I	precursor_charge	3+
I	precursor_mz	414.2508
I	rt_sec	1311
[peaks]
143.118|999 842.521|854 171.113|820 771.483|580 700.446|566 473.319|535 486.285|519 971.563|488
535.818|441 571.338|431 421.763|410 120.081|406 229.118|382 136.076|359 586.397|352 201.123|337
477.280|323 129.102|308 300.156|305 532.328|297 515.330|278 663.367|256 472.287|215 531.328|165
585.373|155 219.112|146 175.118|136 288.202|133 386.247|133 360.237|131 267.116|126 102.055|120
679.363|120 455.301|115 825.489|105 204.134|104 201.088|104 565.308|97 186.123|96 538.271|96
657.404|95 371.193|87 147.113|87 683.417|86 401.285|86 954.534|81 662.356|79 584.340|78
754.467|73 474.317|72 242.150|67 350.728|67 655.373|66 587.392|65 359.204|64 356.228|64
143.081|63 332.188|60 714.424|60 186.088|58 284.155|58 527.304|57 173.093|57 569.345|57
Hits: {"VAVEAANILRGK": "firm, 99%"}
PTMs: none
Formula: C54H97N17O16
Cleavages seen: 10 of 11
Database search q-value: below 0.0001
Neutral mass: 1239.731 Da
Peaks accounted for: 102.055 is immonium E, 129.102 is y1-H2O, 143.081 is internal AA, 143.118 is a2, 147.113 is y1, 171.113 is b2, 173.093 is internal EA-CO, 186.088 is internal AN, 186.123 is y2-H2O, 201.088 is internal EA, 201.123 is internal VE-CO, 204.134 is y2, 229.118 is internal VE, 300.156 is internal AVE, 350.728 is y6^2, 360.237 is y3, 371.193 is internal AVEA, 386.247 is y7^2, 421.763 is y8^2, 473.319 is y4, 477.280 is y9-H2O^2, 486.285 is y9^2, 527.304 is y10-NH3^2, 535.818 is y10^2, 571.338 is y11^2, 683.417 is y6-NH3, 700.446 is y6, 771.483 is y7, 825.489 is y8-NH3, 842.521 is y8, 954.534 is y9-NH3, 971.563 is y9
Probable co-eluting peptide: AGLIISPR, charge 2, m/z 413.76; its peaks: 175.118 is y1, 242.150 is b3, 359.204 is y3, 472.287 is y4, 585.373 is y5

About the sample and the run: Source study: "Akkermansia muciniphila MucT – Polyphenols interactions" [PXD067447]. Source species: Akkermansia muciniphila ATCC BAA-835. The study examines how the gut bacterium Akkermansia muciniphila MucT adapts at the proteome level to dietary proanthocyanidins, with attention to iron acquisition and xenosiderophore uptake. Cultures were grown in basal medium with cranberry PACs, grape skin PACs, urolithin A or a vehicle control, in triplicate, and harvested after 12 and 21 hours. Conditions of this sample: strain: MucT (ATCC BAA-835); material: cells; medium: basal medium; treatment: vehicle control; time: 21 h. Digestion was done with trypsin. Peptides were fragmented with HCD and the spectra were recorded on Orbitrap Exploris 480.